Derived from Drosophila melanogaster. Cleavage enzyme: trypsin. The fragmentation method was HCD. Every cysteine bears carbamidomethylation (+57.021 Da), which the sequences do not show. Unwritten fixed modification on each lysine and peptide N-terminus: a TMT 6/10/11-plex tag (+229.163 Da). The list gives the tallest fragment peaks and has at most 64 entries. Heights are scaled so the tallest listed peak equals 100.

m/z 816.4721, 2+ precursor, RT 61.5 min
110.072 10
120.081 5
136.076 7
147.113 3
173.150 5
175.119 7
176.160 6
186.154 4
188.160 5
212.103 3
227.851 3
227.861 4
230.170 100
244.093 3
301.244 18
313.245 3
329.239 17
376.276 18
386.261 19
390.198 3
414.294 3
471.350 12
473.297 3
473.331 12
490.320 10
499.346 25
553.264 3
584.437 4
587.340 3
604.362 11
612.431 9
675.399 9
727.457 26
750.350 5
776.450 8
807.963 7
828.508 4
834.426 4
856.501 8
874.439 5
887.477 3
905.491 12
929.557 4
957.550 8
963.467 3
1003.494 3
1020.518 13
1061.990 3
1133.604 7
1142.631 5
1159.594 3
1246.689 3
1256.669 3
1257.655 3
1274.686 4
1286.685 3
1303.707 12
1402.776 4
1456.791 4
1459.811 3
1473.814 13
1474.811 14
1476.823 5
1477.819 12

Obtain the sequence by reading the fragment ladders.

Precursor m/z 816.4721 at 2+ works out to 1630.930 Da neutral mass.

y ladder from the C-terminus, baseline water + proton = 19.018:
y1 376.276: +357.258 = K(+229.16)
y2 490.320: +114.044 = N
y3 604.362: +114.042 = N
y4 675.399: +71.037 = A
y5 776.450: +101.051 = T
y6 905.491: +129.041 = E
y7 1020.518: +115.027 = D
y8 1133.604: +113.086 = L/I
y9 1246.689: +113.085 = L/I
y10 1303.707: +57.018 = G
End of the y ladder to MH+: 328.23 = V with the terminal +229.16

From the N-terminus, the b series, with one proton (1.007) as its origin:
b1 329.239: +328.232 = V with the terminal +229.16
b2 386.261: +57.022 = G
b3 499.346: +113.085 = L/I
b4 612.431: +113.085 = L/I
b5 727.457: +115.026 = D
b6 856.501: +129.044 = E
b7 957.550: +101.049 = T
b9 1142.631: +185.081 = perhaps A + N, or G + Q (order unknown)
b10 1256.669: +114.038 = N
Remainder from the last b ion to MH+ minus water: 357.26 = K(+229.16)

Sequence matched: VGLIDETANNK (theoretical mass 1630.930 Da). Caveat: nothing in these steps tells L from I.

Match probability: 99%
Peak labels: {"whole tag": 230.170, "a1": 301.244, "b1": 329.239, "y1": 376.276, "b2": 386.261, "a3": 471.350, "y2-NH3": 473.297, "y2": 490.320, "b3": 499.346, "a4": 584.437, "y3-NH3": 587.340, "y3": 604.362, "b4": 612.431, "y4": 675.399, "b5": 727.457, "y5": 776.450, "prec-NH3++": 807.963, "a6": 828.508, "b6": 856.501, "y6-H2O": 887.477, "y6": 905.491, "a7": 929.557, "b7": 957.550, "y7-NH3": 1003.494, "y7": 1020.518, "y8": 1133.604, "b9": 1142.631, "y9": 1246.689, "b10": 1256.669, "y10-NH3": 1286.685, "y10": 1303.707}